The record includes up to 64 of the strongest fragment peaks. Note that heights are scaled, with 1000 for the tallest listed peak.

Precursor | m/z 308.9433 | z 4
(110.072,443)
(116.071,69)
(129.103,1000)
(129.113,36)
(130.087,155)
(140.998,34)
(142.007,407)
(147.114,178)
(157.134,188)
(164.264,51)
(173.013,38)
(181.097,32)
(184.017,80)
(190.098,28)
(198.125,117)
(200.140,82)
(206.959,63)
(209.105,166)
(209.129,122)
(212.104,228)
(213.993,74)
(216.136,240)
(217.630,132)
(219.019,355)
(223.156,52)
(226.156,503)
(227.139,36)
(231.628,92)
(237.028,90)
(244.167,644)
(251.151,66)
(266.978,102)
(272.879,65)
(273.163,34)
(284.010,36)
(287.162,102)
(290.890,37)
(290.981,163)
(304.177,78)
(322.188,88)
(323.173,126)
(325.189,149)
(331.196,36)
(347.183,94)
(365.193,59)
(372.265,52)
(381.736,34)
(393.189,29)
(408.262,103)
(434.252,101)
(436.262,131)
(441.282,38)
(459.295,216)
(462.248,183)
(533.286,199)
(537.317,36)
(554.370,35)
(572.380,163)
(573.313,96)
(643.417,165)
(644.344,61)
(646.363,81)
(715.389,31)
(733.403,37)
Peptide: KPNLHALSKPK
P(correct): 0.99
Not ruled out: -
Theoretical neutral mass: 1231.7401 Da
Error: +3.2 ppm
Intensity explained: 56%
Bond coverage: 7 of 10
Source protein: Spindle and centriole-associated protein 1 (SPICE1, Q8N0Z3)
Location: 300-310
Residues the ladder does not order: K1-P2, N3-H5
Ion assignments: {"immonium H": 110.07, "y1-H2O": 129.10, "y1-NH3": 130.09, "y1": 147.11, "b2-NH3": 209.13, "b2": 226.16, "y2-NH3": 227.14, "y2": 244.17, "b5-NH3²⁺": 287.16, "b3-H2O": 322.19, "b3-NH3": 323.17, "int PNL": 325.19, "b6²⁺": 331.20, "int NLH": 365.19, "y3": 372.27, "y7-H2O²⁺": 381.74, "b4-NH3": 436.26, "y4-H2O": 441.28, "y4": 459.30, "int PNLH": 462.25, "int PNLHA": 533.29, "y5-H2O": 554.37, "y5": 572.38, "b5-NH3": 573.31, "y6": 643.42}

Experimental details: The origin of the sample is Homo sapiens. Digestion: trypsin. Fragmentation: HCD.